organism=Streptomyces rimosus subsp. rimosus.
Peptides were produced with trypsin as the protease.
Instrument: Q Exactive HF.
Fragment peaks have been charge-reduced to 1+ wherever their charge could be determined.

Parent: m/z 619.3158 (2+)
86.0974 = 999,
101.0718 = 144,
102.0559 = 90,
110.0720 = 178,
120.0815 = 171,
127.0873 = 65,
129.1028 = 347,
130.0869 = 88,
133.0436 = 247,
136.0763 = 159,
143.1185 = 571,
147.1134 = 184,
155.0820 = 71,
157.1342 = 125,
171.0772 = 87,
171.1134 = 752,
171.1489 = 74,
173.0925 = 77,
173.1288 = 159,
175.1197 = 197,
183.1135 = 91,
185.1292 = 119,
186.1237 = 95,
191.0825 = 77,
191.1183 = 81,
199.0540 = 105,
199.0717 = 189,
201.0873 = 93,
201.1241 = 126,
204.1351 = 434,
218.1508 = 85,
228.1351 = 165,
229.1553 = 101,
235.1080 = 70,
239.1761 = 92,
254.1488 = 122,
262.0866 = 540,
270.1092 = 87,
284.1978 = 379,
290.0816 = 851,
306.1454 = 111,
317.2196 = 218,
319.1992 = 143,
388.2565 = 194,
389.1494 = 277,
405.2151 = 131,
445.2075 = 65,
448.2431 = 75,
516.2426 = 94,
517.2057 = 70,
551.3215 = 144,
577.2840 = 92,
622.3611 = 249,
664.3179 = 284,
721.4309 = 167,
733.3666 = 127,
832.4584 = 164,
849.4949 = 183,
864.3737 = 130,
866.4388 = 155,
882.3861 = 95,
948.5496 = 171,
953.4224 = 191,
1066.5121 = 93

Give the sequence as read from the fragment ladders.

The precursor appears at m/z 619.3158 with charge 2+; its neutral mass is 1236.617 Da.

y ladder, read from the C-terminal end, beginning with water plus a proton (19.018):
y1 147.1134: +128.0956 = K
y2 204.1351: +57.0217 = G
y3 317.2196: +113.0845 = L/I
y4 388.2565: +71.0369 = A
y5 551.3215: +163.0650 = Y
y6 622.3611: +71.0396 = A
y7 721.4309: +99.0698 = V
y8 849.4949: +128.0640 = Q
y9 948.5496: +99.0547 = V
Interval from the last y ion to the full peptide (MH+): 289.07 = perhaps C(+57.02) + E (order unknown)

We read the b series from the N-terminus, starting from a proton (1.007):
b2 290.0816: +289.0743 = perhaps C(+57.02) + E (order unknown)
b3 389.1494: +99.0678 = V
b4 517.2057: +128.0563 = Q

Putting the steps together: {289.0743}VQVAYALGK. This is not a full sequence. L is written for L/I.

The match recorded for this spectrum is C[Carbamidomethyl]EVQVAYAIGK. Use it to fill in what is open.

C[Carbamidomethyl]E weighs 289.073, for the gap of 289.0743.
Total: 1236.617 Da calculated, 1236.617 Da from the precursor.

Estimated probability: 0.99
Annotation:
147.11 → y1
204.14 → y2
317.22 → y3
388.26 → y4
551.32 → y5
622.36 → y6
721.43 → y7
849.49 → y8
948.55 → y9
290.08 → b2
389.15 → b3
517.21 → b4
129.10 → y1-H2O
130.09 → y1-NH3
186.12 → y2-H2O
832.46 → y8-NH3
133.04 → a1
262.09 → a2
143.12 → internal VA-CO
157.13 → internal AI-CO
171.11 → internal VA
185.13 → internal AI
228.14 → internal VQ
235.11 → internal AY
306.15 → internal AYA
405.22 → internal VAYA
86.10 → immonium L/I
101.07 → immonium Q
102.06 → immonium E
136.08 → immonium Y